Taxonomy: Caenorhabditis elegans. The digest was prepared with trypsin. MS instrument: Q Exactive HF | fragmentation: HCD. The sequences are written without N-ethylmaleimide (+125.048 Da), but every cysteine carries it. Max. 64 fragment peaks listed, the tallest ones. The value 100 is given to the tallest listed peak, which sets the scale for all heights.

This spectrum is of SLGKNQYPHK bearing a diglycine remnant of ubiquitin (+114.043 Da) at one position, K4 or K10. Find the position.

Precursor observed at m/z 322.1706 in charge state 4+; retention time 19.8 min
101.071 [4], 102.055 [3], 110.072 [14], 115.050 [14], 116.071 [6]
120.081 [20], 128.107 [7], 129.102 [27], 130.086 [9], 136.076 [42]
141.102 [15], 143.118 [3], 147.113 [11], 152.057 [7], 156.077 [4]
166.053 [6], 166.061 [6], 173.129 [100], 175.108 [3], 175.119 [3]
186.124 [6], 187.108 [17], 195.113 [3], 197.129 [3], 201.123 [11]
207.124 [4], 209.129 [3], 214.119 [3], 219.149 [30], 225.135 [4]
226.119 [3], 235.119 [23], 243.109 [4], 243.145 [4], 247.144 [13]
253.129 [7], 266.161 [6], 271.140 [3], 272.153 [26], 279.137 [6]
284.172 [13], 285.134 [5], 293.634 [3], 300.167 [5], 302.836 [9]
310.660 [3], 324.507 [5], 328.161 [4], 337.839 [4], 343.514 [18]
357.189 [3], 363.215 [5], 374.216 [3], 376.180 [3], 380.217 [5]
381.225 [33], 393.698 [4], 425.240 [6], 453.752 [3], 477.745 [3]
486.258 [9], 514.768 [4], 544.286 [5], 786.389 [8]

Site: K4. Peptide: SLGK(gg)NQYPHK. Modification at K4 explains y1 at 147.113, y2 at 284.172 and y3 at 381.225; modification at K10 does not.

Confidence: 0.99
Matched peaks:
Imm-Q 101.07
Imm-H 110.07
y1-H2O 129.10
y1-NH3 130.09
Imm-Y 136.08
y1 147.11
a2 173.13
b2 201.12
internal PH-CO 207.12
internal PH 235.12
internal NQ 243.11
y2-H2O 266.16
y2 284.17
internal GK(gg) 300.17
y5-NH3++ 328.16
y7+++ 343.51
internal K(gg)N 357.19
y3-H2O 363.22
y3 381.23
y6++ 393.70
y7++ 514.77
y4 544.29
y6 786.39